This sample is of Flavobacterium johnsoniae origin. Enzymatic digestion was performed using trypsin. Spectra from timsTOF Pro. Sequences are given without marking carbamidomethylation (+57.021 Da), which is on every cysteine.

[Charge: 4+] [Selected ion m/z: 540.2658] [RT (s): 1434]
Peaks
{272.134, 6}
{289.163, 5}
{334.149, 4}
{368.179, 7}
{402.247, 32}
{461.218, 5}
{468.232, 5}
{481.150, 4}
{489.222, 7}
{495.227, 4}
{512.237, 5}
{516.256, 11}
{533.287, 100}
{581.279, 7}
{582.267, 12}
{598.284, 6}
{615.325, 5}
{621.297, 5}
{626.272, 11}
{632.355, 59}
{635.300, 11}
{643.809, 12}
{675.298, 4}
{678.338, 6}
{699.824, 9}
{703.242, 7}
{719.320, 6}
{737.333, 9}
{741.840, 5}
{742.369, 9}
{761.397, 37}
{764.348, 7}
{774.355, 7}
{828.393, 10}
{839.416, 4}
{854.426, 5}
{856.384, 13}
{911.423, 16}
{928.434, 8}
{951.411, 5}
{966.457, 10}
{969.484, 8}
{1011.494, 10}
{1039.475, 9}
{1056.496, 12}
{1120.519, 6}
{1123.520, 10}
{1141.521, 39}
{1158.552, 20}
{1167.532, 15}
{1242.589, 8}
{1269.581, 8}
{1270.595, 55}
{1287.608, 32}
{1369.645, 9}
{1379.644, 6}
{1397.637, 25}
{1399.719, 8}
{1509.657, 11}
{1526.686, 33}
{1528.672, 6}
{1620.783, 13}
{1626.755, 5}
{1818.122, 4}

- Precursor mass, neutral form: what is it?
  A neutral mass of 2157.034 Da follows from (m/z − 1.00728) × 4.

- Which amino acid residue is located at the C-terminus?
  R (arginine).

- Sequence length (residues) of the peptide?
  Length: 18 residues.

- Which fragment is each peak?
  y2: 289.163
y3: 402.247
y4: 533.287
y5: 632.355
y6: 761.397
b3: 368.179
b5: 582.267
b6: 719.320
b7: 856.384
b8: 969.484
b10: 1141.521
b11: 1269.581
b11^2: 635.300
b12: 1397.637
b13: 1526.686
y2-NH3: 272.134
y4-NH3: 516.256
y5-NH3: 615.325
b10-H2O: 1123.520
b12-H2O: 1379.644
b13-NH3: 1509.657
a7: 828.393
a12: 1369.645
int HVDH: 489.222

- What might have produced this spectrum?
  #1 MVHVDHHLGDQQEVMLNR, confident, 99%